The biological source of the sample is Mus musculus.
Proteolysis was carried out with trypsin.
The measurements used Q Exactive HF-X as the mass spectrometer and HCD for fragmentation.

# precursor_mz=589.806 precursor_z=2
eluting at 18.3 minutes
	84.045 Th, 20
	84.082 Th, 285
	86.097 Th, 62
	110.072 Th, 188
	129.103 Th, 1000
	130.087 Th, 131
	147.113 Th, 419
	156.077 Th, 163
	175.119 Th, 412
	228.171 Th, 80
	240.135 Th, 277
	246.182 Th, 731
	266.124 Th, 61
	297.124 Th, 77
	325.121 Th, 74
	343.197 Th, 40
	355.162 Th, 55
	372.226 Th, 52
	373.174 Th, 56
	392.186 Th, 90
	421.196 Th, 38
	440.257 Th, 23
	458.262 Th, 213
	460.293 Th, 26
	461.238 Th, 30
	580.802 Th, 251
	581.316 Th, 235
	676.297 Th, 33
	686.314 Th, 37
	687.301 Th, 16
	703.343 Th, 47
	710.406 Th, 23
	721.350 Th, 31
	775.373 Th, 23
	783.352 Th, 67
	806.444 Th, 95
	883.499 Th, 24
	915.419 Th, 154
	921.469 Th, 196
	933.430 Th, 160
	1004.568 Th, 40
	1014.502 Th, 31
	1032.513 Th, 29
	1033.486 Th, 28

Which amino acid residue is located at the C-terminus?
Lysine, K.

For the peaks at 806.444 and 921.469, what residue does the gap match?
Spacing 115.025 -> aspartate (D), residue mass 115.027.

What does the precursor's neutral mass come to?
1177.597 Da, where the mass equals 2 times (m/z − 1.00728).

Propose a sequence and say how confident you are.
EKDGYKPDVK
Confidence: 0.99
Competing matches: none found

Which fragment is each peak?
84.045 is immonium E-H2O, 84.082 is immonium K-NH3, 129.103 is y1-H2O, 130.087 is y1-NH3, 147.113 is y1, 228.171 is y2-H2O, 240.135 is b2-H2O, 246.182 is y2, 343.197 is y3-H2O, 355.162 is b3-H2O, 373.174 is b3, 458.262 is y4, 461.238 is y8^2, 580.802 is p-H2O^2, 703.343 is b6-H2O, 721.350 is b6, 806.444 is y7, 915.419 is b8-H2O, 921.469 is y8, 933.430 is b8